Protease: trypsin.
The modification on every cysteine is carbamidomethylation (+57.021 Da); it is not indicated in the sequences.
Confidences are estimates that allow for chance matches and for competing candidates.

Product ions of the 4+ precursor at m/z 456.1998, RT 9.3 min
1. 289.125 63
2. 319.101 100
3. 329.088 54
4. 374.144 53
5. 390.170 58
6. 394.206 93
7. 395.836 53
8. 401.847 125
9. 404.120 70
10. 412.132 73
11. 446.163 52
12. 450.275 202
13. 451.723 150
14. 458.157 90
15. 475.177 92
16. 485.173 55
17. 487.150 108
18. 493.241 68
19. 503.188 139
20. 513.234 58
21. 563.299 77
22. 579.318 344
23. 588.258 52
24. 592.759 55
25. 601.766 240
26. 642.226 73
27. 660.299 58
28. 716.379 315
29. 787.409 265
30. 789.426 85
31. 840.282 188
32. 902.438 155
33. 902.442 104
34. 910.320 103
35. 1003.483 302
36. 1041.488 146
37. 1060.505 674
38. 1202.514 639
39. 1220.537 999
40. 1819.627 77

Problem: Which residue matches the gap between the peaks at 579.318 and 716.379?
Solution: Here the gap is 137.061, a match for histidine (H) with its residue mass of 137.059.

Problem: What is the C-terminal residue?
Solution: Residue: arginine (R).

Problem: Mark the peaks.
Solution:
ion	m/z
y3 +FKR	450.28
y4 +E	579.32
y5 +H	716.38
y6 +A	787.41
y6++	394.21
y7 +D	902.44
y7++	451.72
y8 +T	1003.48
y9 +G	1060.51
y10 +C	1220.54
y11++ +V	660.30
b4	446.16
b5 +G	503.19
y8-H2O++	493.24
y10-H2O	1202.51
y10-H2O++	601.77
b5-H2O	485.17
internal-CGT	319.10
internal-GCGV	374.14
internal-EGCG	404.12

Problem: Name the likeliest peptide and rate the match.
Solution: {"VEGCGVCGTDAHEFKR": "near certain, 99%"}